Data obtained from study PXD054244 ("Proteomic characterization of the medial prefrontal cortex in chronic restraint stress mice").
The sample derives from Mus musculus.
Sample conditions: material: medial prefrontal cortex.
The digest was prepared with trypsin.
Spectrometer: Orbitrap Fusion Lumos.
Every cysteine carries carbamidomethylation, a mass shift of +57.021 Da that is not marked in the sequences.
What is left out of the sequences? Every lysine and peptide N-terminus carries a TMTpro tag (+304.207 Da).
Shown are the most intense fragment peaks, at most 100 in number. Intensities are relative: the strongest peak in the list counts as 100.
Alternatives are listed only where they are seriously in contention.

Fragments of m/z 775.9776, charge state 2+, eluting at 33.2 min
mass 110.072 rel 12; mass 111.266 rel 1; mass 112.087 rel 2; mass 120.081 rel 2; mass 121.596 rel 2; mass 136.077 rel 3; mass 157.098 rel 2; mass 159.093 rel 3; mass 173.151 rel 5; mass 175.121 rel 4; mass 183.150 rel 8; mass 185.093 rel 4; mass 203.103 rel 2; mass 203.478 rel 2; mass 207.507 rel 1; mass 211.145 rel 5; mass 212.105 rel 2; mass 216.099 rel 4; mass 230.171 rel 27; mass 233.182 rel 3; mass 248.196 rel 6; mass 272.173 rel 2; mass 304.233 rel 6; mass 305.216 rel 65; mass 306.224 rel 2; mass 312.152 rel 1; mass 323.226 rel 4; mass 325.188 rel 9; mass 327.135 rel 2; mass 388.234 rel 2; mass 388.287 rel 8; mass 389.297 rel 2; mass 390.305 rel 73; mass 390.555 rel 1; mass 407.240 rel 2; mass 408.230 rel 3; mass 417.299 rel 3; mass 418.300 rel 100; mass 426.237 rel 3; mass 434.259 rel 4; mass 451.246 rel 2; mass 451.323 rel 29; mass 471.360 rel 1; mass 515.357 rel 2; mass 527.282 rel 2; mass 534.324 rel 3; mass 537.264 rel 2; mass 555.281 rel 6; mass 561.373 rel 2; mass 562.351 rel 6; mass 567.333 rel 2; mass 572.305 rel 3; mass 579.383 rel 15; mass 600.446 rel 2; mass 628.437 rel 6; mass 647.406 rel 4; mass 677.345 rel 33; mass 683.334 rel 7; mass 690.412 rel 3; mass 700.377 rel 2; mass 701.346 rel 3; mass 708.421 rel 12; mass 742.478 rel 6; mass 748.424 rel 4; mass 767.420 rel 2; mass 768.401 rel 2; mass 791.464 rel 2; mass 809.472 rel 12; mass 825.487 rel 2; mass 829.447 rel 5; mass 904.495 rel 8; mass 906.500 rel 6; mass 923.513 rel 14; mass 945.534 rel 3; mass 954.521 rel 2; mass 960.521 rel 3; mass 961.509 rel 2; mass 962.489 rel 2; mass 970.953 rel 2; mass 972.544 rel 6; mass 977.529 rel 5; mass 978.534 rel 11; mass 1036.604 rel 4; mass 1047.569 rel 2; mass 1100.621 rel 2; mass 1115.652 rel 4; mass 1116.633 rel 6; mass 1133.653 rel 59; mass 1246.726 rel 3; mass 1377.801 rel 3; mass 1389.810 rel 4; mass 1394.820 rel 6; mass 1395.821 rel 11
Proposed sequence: IPLNTEQK
Confidence: near certain, 99%
Modified residues: only the fixed ones | Formula: C57[13C]14H121N13[15N]4O20 | Mass error: +5.3 ppm | Share of listed intensity explained: 64% | Backbone bonds with an ion: 7 of 7 | Source protein: Nuclear pore complex protein Nup85 (Nup85, Q8R480) | Protein positions: 442-449 | Protein's organism: Mus musculus | Stretches of unproven order: none
Peak annotations: {"451.323": "y(1)+", "579.383": "y(2)+", "708.421": "y(3)+", "809.472": "y(4)+", "923.513": "y(5)+", "1036.604": "y(6)+", "1133.653": "y(7)+", "567.333": "y(7)++", "418.300": "b(1)+", "515.357": "b(2)+", "628.437": "b(3)+", "742.478": "b(4)+", "1100.621": "b(7)+", "561.373": "y(2)-H2O+", "562.351": "y(2)-NH3+", "690.412": "y(3)-H2O+", "791.464": "y(4)-H2O+", "906.500": "y(5)-NH3+", "1115.652": "y(7)-H2O+", "1116.633": "y(7)-NH3+", "390.305": "a(1)+", "600.446": "a(3)+", "183.150": "int(PL-CO)", "211.145": "int(PL)", "216.099": "int(NT)", "325.188": "int(PLN)", "426.237": "int(PLNT)", "555.281": "int(PLNTE)", "683.334": "int(PLNTEQ)", "305.216": "tag ion"}